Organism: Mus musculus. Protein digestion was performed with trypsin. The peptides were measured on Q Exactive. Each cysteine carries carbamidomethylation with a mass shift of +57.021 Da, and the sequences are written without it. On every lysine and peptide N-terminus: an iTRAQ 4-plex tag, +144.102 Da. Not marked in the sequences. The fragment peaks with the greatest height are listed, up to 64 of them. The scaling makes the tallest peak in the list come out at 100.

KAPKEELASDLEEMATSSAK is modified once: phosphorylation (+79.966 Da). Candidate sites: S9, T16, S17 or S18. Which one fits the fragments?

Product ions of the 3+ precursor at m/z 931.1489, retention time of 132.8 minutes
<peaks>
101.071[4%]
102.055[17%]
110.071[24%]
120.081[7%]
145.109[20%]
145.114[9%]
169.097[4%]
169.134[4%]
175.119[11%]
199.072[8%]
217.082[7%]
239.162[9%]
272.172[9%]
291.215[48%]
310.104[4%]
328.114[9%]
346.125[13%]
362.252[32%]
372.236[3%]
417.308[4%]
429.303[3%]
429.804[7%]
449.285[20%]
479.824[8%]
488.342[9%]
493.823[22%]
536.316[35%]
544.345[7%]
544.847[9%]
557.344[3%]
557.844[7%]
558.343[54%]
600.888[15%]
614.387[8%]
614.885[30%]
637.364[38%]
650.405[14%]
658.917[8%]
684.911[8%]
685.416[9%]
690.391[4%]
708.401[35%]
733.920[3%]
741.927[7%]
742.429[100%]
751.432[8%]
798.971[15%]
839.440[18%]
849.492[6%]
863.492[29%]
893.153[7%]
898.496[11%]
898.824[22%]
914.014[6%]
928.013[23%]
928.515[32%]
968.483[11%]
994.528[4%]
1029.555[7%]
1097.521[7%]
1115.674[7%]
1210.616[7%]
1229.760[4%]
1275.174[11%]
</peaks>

The site is S9: KAPKEELAS(+79.97)DLEEMATSSAK. A fit to y5 at 637.364, y6 at 708.401 and y7 at 839.440 is obtained with S9 and not with T16. S9, not S17, is consistent with y4 at 536.316, y5 at 637.364 and y6 at 708.401. The assignment to S9 agrees with y4 at 536.316, y5 at 637.364 and y6 at 708.401, while the assignment to S18 does not.

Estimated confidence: very high, 99%
Peak identities: [(291.215, "y1"), (362.252, "y2"), (449.285, "y3"), (536.316, "y4"), (637.364, "y5"), (708.401, "y6"), (839.440, "y7"), (968.483, "y8"), (1097.521, "y9"), (1210.616, "y10"), (417.308, "b1"), (488.342, "b2"), (429.303, "b4^2"), (493.823, "b5^2"), (1115.674, "b6"), (558.343, "b6^2"), (614.885, "b7^2"), (650.405, "b8^2"), (690.391, "y6-H2O"), (684.911, "b9-H3PO4^2"), (742.429, "b10-H3PO4^2"), (798.971, "b11-H3PO4^2"), (863.492, "b12-H3PO4^2"), (928.013, "b13-H3PO4^2"), (898.496, "precursor-H3PO4^3"), (169.097, "internal-AP"), (102.055, "Imm-E"), (145.109, "whole tag"), (685.416, "b9-H3PO4^2 13C"), (898.824, "precursor-H3PO4^3 13C"), (928.515, "b13-H3PO4^2 13C")]